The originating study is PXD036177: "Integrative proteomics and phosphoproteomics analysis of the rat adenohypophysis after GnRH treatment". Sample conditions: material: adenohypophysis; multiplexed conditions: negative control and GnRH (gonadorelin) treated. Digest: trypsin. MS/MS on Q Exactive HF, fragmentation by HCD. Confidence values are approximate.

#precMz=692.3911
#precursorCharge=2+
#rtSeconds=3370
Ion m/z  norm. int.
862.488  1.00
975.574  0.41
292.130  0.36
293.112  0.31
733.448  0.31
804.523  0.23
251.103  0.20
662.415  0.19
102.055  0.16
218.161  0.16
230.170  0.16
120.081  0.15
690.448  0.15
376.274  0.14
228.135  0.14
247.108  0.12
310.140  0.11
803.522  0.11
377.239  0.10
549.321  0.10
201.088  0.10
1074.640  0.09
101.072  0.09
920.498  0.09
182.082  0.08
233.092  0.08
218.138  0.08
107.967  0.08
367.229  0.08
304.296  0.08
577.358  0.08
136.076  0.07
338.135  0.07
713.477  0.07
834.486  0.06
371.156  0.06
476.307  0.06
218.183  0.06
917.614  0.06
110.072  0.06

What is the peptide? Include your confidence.
(+229.16)-FATLAELVQY
Confidence: very high, 99%

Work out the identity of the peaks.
[(182.082, "y1"), (310.140, "y2"), (377.239, "b1"), (549.321, "b3"), (662.415, "b4"), (733.448, "b5"), (862.488, "b6"), (975.574, "b7"), (1074.640, "b8"), (292.130, "y2-18"), (293.112, "y2-17"), (201.088, "AE internal"), (228.135, "VQ internal"), (101.072, "immonium Q"), (102.055, "immonium E"), (120.081, "immonium F"), (136.076, "immonium Y"), (230.170, "cleaved tag")]

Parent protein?
Tyrosine-protein phosphatase non-receptor type 11 (Ptpn11, P41499), residues 71 to 80.

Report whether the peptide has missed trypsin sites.
It has none.

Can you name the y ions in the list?
y1 and y2.

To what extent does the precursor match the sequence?
The deviation from the calculated m/z of 692.3897 is +2.0 ppm.